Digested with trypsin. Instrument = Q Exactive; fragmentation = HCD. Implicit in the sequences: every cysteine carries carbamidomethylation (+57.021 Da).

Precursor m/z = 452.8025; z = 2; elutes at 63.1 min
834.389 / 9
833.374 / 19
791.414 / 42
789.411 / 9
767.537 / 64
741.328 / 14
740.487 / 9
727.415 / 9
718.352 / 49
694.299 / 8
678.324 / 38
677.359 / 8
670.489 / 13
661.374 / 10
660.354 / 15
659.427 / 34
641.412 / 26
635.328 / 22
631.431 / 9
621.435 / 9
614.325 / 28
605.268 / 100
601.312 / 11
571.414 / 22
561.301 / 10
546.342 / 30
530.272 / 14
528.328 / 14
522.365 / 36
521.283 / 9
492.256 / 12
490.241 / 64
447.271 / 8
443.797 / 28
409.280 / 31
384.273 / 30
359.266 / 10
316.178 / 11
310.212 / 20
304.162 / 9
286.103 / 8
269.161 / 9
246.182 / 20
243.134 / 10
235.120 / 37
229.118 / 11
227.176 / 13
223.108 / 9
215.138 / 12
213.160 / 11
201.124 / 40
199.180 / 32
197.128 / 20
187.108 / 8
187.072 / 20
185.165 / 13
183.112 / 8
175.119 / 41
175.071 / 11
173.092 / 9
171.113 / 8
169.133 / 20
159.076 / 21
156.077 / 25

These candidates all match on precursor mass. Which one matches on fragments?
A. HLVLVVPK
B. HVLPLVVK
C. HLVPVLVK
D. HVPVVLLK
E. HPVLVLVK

E, namely HPVLVLVK.

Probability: 99%
Interpreted peaks: 235.120 -> b2, 246.182 -> y2, 310.212 -> internal PVL, 316.178 -> b3-H2O, 359.266 -> y3, 384.273 -> y7++, 409.280 -> internal PVLV, 443.797 -> precursor-H2O++, 447.271 -> b4, 522.365 -> internal PVLVL, 528.328 -> b5-H2O, 546.342 -> b5, 571.414 -> y5, 621.435 -> internal PVLVLV, 631.431 -> a6, 641.412 -> b6-H2O, 659.427 -> b6, 670.489 -> y6, 740.487 -> b7-H2O, 767.537 -> y7